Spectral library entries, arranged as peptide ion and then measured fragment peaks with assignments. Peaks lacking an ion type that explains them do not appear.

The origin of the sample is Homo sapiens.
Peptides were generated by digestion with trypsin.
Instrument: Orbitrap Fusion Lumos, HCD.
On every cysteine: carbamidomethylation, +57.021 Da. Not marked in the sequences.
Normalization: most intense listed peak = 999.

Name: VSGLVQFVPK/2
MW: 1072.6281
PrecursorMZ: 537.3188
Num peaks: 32
120.081 243 imm F
129.103 184 y1-H2O
130.087 71 y1-NH3
143.118 213 GL-CO internal
147.113 188 y1
159.113 533 a2
169.098 146 b2-H2O
171.113 64 GL internal
187.108 379 b2
226.120 381 b3-H2O
226.156 122 y2-H2O
228.135 160 VQ internal
244.131 176 b3
244.167 999 y2
258.146 175 SGL internal
276.135 98 QF internal
329.220 255 a4
339.203 88 b4-H2O
343.236 160 y3
357.216 198 b4
375.204 364 VQF internal
474.273 98 VQFV internal
490.305 144 y4
601.341 94 y5-NH3
618.364 322 y5
703.419 61 a7
713.401 52 b7-H2O
717.433 521 y6
731.413 197 b7
830.514 72 y7
887.539 539 y8
974.572 623 y9
Posterior probability: 90%

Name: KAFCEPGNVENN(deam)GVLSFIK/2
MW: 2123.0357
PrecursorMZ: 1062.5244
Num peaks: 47
120.081 222 imm F
129.103 296 y1-H2O
130.087 96 y1-NH3
147.113 204 y1
200.140 62 b2
260.197 231 y2
269.125 80 PGN internal
290.080 122 CE internal
308.106 162 FC internal
329.198 98 b3-H2O
330.182 79 b3-NH3
347.206 99 b3
368.192 58 PGNV internal
379.145 87 AFC internal
407.267 178 y3
437.149 160 FCE internal
494.299 355 y4
507.239 138 b4
607.383 231 y5
608.285 194 a5
618.270 64 b5-H2O
619.255 116 b5-NH3
636.282 624 b5
701.290 71 b13-NH3++
709.805 171 b13++
744.896 121 y14++
759.336 108 b14++
763.476 381 y7
878.501 102 y8
904.403 121 b8
975.479 59 a9
992.548 178 y9
1003.467 165 b9
1053.527 78 parent-H2O++
1054.024 163 parent-NH3++
1121.588 220 y10
1132.512 149 b10
1220.661 128 y11
1246.546 69 b11
1361.582 167 b12
1418.605 113 b13
1471.738 111 y14-NH3
1488.776 999 y14
1517.679 158 b14
1617.817 107 y15
1630.763 96 b15
1777.849 84 y16
Posterior probability: 99%